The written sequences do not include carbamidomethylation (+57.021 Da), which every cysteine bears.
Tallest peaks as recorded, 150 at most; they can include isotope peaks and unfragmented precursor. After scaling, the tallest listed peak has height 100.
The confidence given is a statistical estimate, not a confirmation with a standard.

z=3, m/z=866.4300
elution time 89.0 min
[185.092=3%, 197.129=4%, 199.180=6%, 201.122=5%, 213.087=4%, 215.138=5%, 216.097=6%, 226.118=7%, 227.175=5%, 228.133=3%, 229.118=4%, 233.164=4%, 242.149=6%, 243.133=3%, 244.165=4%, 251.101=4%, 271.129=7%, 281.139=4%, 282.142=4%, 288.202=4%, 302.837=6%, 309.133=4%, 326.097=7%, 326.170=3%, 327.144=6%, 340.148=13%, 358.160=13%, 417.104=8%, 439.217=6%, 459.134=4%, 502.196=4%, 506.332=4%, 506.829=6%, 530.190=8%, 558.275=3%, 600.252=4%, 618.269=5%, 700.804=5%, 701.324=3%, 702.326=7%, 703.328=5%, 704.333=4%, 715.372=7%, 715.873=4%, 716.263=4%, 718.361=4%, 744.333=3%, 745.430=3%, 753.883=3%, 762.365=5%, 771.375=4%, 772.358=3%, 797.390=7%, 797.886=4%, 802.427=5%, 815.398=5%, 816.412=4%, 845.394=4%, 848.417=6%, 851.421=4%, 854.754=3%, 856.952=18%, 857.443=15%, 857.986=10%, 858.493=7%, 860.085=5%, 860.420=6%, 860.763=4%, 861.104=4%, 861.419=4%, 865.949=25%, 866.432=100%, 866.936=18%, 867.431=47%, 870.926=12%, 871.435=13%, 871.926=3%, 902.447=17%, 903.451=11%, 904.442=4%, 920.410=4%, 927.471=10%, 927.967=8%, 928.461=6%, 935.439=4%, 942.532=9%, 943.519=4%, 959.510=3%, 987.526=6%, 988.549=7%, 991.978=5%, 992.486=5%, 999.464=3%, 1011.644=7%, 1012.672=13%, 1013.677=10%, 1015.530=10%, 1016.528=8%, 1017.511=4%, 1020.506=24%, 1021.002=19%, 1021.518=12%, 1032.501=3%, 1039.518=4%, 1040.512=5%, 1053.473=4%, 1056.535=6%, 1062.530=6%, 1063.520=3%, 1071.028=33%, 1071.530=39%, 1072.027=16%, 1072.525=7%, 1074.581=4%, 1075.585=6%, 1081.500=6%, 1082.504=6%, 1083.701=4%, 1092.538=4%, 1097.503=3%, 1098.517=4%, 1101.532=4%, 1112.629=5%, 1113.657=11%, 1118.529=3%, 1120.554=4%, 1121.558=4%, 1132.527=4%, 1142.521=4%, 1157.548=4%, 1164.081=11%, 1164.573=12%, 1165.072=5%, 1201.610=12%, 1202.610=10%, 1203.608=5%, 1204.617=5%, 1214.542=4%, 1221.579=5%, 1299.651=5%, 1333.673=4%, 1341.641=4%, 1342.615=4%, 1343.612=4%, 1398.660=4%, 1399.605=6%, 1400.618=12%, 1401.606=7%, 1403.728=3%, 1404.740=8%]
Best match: (ac)-IDSVTGEIFSAAPLDRETESVYR
Confidence: 0.75
Close rivals: something else, 0.25
Assignments: 866.432 is precursor(3+) | 1071.530 is y19(2+) 13C | 1071.028 is y19(2+) | 1020.506 is y18(2+) | 1021.002 is y18(2+) 13C | 1072.027 is y19(2+) 13C2 | 358.160 is b3 | 340.148 is b3-H2O | 871.435 is y15(2+) 13C | 870.926 is y15(2+) | 1164.573 is y21(2+) 13C | 1164.081 is y21(2+) | 927.471 is y16(2+) | 927.967 is y16(2+) 13C | 797.390 is y14(2+) | 271.129 is b2 | 1072.525 is y19(2+) 13C3 | 928.461 is y16(2+) 13C2 | 1062.530 is y19-NH3(2+) | 439.217 is b4-H2O | 991.978 is y17(2+) | 992.486 is y17(2+) 13C | 1165.072 is y21(2+) 13C2 | 1221.579 is y22(2+) | 1121.558 is b21-H2O(2+) | 797.886 is y14(2+) 13C | 1039.518 is y8 | 1120.554 is y20(2+) | 718.361 is y12(2+) | 744.333 is b7 | 243.133 is a2 | 326.170 is PLD internal | 558.275 is b5 | 753.883 is y13(2+)

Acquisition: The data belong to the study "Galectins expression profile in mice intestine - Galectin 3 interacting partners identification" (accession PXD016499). Material from Mus musculus was analysed. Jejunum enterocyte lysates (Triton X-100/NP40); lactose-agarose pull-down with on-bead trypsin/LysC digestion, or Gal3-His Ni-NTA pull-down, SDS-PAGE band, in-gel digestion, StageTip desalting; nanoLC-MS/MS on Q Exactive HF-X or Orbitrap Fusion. Recorded for this sample: strain: C57BL/6; material: jejunum enterocytes. Digestion of the proteins employed trypsin. Frag. method: HCD.